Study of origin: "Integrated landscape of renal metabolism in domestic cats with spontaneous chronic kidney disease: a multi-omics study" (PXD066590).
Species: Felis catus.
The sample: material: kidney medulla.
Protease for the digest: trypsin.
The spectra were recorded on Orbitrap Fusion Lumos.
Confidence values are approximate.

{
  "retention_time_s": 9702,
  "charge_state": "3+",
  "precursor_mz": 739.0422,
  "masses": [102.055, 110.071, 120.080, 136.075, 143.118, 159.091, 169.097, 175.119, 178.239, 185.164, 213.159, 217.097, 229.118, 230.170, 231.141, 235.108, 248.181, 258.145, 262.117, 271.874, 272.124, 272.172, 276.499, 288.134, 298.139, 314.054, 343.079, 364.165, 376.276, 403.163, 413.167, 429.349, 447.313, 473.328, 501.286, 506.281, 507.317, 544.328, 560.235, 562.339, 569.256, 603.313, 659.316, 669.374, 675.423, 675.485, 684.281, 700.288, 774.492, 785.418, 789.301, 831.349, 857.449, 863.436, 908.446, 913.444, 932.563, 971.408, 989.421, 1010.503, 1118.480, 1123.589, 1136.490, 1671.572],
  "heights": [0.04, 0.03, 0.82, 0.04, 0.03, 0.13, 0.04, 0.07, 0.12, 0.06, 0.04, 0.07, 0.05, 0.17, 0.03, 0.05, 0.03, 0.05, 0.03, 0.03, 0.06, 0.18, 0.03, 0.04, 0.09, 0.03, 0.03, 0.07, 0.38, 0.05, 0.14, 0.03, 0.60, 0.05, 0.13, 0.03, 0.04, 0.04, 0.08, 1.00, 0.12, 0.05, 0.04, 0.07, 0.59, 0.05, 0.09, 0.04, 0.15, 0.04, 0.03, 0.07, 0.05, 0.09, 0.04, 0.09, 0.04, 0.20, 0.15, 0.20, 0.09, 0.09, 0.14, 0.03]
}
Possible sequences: {"VGDPAEDFGTFFSAVIDAK(tmt)": 0.99}
Modifications: a TMT 6/10/11-plex tag on K19
Calculated monoisotopic mass: 2214.1048 Da
Precursor error: +0.0 ppm
Intensity explained: 71%
Bond coverage: 12 of 18
Source protein: Multifunctional fusion protein (ALDH4A1, A0ABI7YPM2)
Protein positions: 377-395
Protein's organism: Felis catus
Observed mass: 2214.105 Da
Stretches of unproven order: V1-D3, P4-E6, G9-T10, S13-A14
Fragment annotation:
- 562.34: y(3)
- 120.08: immonium F
- 447.31: y(2)
- 675.42: y(4)
- 376.28: y(1)
- 971.41: b(10)-H2O
- 230.17: intact tag
- 774.49: y(5)
- 989.42: b(10)
- 1136.49: b(11)
- 413.17: int DPAE
- 569.26: b(6)
- 298.14: int PAE
- 1118.48: b(11)-H2O
- 684.28: b(7)
- 560.24: int PAEDF
- 217.10: int FS-H2O
- 831.35: b(8)
- 272.12: b(3)
- 185.16: int VI-CO
- 235.11: int FS
- 258.15: int SAV
- 229.12: int ID
- 169.10: int PA
- 544.33: y(3)-H2O
- 102.06: immonium E
- 932.56: y(7)
- 213.16: int VI